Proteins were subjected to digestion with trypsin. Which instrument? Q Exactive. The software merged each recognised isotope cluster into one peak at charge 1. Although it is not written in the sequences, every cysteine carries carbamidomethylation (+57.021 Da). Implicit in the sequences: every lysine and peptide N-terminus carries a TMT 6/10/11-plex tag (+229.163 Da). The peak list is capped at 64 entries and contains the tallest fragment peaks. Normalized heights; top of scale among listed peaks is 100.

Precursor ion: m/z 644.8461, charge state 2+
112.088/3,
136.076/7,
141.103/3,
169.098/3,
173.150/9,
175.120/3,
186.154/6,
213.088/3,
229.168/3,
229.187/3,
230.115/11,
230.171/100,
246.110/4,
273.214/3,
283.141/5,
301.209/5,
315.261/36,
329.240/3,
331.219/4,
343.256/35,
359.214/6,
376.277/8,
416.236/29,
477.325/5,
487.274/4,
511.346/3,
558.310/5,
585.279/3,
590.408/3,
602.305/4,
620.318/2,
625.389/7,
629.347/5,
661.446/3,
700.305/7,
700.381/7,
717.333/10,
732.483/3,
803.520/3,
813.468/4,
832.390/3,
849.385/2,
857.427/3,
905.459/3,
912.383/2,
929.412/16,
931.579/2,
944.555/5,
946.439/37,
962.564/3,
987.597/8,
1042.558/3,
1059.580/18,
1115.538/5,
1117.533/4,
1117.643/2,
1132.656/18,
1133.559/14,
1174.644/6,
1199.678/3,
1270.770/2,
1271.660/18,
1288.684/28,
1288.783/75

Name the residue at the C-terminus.
Asparagine (N)

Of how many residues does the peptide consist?
The peptide has 9 residues.

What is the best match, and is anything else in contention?
IPANYRDPN [0.99]

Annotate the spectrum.
imm R-NH3 112.088, imm Y 136.076, y2-NH3+ 213.088, y2+ 230.115, tag ion 230.171, internal PAN 283.141, a1+ 315.261, b1+ 343.256, b3+ 511.346, internal PANYR 602.305, b4+ 625.389, internal PANYRD 717.333, y7+ 849.385, y8-NH3+ 929.412, b6+ 944.555, y8+ 946.439, b7-NH3+ 1042.558, b7+ 1059.580, p+ 1288.684